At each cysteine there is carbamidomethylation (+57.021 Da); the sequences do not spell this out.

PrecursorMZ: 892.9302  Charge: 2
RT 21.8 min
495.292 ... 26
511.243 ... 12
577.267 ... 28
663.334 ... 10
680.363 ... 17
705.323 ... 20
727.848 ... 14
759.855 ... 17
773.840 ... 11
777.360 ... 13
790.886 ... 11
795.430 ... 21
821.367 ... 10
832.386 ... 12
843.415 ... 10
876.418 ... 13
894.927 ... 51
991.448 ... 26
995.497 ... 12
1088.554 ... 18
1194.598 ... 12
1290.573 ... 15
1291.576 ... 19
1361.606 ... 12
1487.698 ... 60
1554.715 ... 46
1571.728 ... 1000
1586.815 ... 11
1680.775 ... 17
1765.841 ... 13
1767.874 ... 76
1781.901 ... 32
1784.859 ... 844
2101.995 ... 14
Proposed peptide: NVPLAGQNSAQQDWTR
Conf.: high
Alternative assignments: -
PTMs: none; Calculated mass: 1783.8602 Da; Precursor mass error: -8.0 ppm; Explained intensity: 82%; Protein: Acetyl-CoA synthetase-like protein (PDIGIT_LOCUS9149, A0A9W4UIP9); Taxon: Periconia digitata; Precursor neutral mass: 1783.846 Da
Peak annotations: {"y4+": 577.267, "y5+": 705.323, "y8+": 991.448, "y11+": 1290.573, "y12+": 1361.606, "y14+": 1571.728, "b5+": 495.292, "b7+": 680.363, "y14-NH3+": 1554.715, "y14-H2O++": 777.360, "b7-NH3+": 663.334, "precursor+": 1784.859, "y11+ isotope": 1291.576}

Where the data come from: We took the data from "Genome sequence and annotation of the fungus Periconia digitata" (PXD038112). The sample was obtained from Periconia digitata. Conditions of this sample: strain: Y3 (CNCM I-4278); material: mycelium. Digest: trypsin. Mass spectrometer: timsTOF Pro.